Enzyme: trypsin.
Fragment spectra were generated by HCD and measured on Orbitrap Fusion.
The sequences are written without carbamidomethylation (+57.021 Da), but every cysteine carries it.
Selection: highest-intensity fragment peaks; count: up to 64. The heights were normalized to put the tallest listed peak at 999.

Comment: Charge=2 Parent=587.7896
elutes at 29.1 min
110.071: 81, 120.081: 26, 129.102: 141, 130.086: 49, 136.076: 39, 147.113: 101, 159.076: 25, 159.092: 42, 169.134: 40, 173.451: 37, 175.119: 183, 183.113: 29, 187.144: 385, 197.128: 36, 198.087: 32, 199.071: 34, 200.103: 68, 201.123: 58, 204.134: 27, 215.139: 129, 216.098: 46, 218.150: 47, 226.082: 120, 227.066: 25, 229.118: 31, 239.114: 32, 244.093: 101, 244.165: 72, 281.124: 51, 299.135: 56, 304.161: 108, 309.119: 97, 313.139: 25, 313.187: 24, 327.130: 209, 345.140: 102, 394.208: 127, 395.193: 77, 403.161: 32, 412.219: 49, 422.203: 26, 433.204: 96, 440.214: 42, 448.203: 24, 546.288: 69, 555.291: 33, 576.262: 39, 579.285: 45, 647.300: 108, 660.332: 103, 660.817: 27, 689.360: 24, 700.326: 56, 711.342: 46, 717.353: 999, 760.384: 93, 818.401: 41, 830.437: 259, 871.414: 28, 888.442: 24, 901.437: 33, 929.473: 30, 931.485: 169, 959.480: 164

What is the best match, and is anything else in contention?
ENTIGNIEER
Est. probability: 0.99
Lower-ranked matches: n/a

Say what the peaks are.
{"175.119": "y1", "304.161": "y2", "433.204": "y3", "546.288": "y4", "660.332": "y5", "717.353": "y6", "830.437": "y7", "931.485": "y8", "244.093": "b2", "345.140": "b3", "871.414": "b8", "700.326": "y6-NH3", "226.082": "b2-H2O", "227.066": "b2-NH3", "327.130": "b3-H2O", "440.214": "b4-H2O", "216.098": "a2", "187.144": "int(TI-CO)", "197.128": "int(TI-H2O)", "215.139": "int(TI)"}

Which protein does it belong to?
Cytochrome c family protein (SMUL_0337, A0AA86AJD6, Sulfurospirillum multivorans), residues 122 to 131.

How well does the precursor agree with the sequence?
Calc. m/z 587.7886, error +1.8 ppm.